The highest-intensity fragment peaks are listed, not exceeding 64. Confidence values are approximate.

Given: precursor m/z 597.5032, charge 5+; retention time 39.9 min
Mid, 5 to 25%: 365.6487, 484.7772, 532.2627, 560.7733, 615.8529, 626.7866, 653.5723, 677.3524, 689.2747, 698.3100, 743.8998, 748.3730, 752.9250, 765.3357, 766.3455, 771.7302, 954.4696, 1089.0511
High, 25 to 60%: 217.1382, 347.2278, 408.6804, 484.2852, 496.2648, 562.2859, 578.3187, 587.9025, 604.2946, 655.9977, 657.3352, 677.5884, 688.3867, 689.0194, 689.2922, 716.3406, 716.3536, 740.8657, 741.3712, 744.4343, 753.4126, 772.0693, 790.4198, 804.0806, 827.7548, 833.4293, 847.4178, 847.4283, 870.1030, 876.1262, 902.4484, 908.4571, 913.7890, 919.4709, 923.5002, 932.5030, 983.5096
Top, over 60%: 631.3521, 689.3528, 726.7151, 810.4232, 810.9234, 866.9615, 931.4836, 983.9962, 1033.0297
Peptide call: MLNQSPHNSIEIDEFDKQILFHLSK
Posterior probability: 99%
Next best: none in contention
Modified residues: none
Formula: C133H207N35O41S
Interpreted peaks: {"810.9234": "y13²⁺ 13C", "810.4232": "y13²⁺", "631.3521": "y5", "866.9615": "y14²⁺", "931.4836": "y15²⁺", "804.0806": "y20³⁺", "744.4343": "y6", "347.2278": "y3", "688.3867": "y11²⁺", "772.0693": "y19³⁺ 13C", "484.2852": "y4", "913.7890": "y23³⁺", "217.1382": "a2", "771.7302": "y19³⁺", "484.7772": "y8-NH3²⁺", "743.8998": "y12-H2O²⁺"}

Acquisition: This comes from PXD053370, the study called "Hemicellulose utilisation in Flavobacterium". The specimen is from Flavobacterium sp. F52. Conditions of this sample: strain: DSM2064 (UW101); material: whole cells; medium: minimal A medium with glucose. enzyme=trypsin. MS used: Orbitrap Fusion.